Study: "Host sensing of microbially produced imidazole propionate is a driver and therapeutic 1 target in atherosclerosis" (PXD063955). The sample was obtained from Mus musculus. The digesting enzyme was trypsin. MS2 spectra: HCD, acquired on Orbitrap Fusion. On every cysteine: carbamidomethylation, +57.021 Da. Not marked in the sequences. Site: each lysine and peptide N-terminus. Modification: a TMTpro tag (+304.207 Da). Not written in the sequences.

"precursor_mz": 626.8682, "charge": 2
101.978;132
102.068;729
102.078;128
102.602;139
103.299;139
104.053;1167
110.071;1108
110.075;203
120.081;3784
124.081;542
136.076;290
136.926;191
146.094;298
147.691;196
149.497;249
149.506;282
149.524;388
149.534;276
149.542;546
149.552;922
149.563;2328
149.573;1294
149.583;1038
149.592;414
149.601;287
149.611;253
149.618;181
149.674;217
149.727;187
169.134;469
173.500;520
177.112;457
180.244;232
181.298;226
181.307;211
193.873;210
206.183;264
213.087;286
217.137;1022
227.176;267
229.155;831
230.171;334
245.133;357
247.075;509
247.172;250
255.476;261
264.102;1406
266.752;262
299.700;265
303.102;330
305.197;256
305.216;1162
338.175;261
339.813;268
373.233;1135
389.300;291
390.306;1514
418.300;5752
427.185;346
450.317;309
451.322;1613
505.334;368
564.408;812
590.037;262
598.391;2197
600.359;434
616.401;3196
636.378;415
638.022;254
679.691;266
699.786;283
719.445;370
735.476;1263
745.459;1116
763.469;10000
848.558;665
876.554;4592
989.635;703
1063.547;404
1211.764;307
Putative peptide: LPTFLLMN - fairly confident
Mods: only the fixed ones
Calculated mass: 1251.7222 Da
Mass error: -0.3 ppm
Intensity explained: 60%
Bond coverage: 5 of 7
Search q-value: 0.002
Protein's organism: Mus musculus
Precursor neutral mass: 1251.722 Da
Peptide ends: one end was not made by the enzyme
Fragment ions: immonium M = 104.053, immonium F = 120.081, int. LM-CO = 217.137, int. LL = 227.176, int. LM = 245.133, y2-NH3 = 247.075, y2 = 264.102, tag ion = 305.216, a1 = 390.306, b1 = 418.300, b3-H2O = 598.391, b3 = 616.401, a4 = 735.476, b4-H2O = 745.459, b4 = 763.469, a5 = 848.558, b5 = 876.554, b6 = 989.635